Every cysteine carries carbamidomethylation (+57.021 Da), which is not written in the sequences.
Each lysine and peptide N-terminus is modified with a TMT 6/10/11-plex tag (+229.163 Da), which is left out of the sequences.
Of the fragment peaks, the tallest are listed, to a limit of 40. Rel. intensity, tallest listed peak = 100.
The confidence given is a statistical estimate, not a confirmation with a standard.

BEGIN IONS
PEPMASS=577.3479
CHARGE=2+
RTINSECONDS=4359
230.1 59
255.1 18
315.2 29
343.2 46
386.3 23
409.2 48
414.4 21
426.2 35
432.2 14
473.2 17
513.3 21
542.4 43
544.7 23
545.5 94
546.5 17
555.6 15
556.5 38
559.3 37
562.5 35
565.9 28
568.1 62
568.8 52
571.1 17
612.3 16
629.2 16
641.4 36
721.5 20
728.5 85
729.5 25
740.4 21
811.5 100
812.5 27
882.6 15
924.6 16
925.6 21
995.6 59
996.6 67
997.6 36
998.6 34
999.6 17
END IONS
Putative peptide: IAQVSPGPR (99%)
Modified residues: only the fixed ones | Elemental formula: C48[13C]4H89N14[15N]O14 | Theoretical neutral mass: 1152.6818 Da | Intensity explained: 44% | Bond coverage: 6 of 8 | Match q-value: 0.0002 | Organism: Homo sapiens | Residues the ladder does not order: P6-G7, P8-R9
Peak identities: y2-17 at 255.1, a1 at 315.2, b1 at 343.2, a2 at 386.3, b2 at 414.4, y4 at 426.2, y5 at 513.3, b3 at 542.4, parent-18^2 at 568.1, y6 at 612.3, b4 at 641.4, b5 at 728.5, b5 isotope at 729.5, y7 at 740.4, y8 at 811.5, y8 isotope at 812.5, b7 at 882.6

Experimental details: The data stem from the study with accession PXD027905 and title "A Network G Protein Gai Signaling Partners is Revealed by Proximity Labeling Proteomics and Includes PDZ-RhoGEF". Organism of origin: Homo sapiens. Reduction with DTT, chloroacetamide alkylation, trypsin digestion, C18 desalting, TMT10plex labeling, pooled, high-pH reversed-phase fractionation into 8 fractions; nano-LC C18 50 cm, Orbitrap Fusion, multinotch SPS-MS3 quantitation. The proteins underwent trypsin digestion. Tandem mass spectra were obtained on Orbitrap Fusion by means of CID fragmentation. MS2 resolution: low (0.5 m/z tolerance).